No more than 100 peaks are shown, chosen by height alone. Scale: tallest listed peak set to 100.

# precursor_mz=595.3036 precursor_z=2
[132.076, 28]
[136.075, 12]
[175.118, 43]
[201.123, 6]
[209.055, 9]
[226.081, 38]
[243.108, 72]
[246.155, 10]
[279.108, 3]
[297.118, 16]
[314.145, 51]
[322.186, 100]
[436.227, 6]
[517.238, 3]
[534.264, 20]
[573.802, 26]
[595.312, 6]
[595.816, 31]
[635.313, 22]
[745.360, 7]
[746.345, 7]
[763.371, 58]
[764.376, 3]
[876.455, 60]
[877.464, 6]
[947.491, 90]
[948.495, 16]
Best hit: NQAIQTPDFR
Confidence in the match: high
Other contenders: none in contention
Elemental formula: C51H80N16O17 | Theoretical neutral mass: 1188.5887 Da | Intensity explained: 82% | Bond coverage: 7 of 9 | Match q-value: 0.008 | Specificity: one end was not made by the enzyme
Interpreted peaks:
175.118,y1
322.186,y2
534.264,y4
635.313,y5
763.371,y6
876.455,y7
947.491,y8
243.108,b2
314.145,b3
517.238,y4-NH3
745.360,y6-H2O
746.345,y6-NH3
226.081,b2-NH3
297.118,b3-NH3
764.376,y6 M+1
877.464,y7 M+1
948.495,y8 M+1

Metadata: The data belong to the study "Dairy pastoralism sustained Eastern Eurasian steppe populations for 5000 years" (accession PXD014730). The sample: organism: Homo sapiens (ancient); material: dental calculus; extract: demineralized, SP3 protein extraction. Digestion was done with trypsin. Instrument for these spectra: Q Exactive.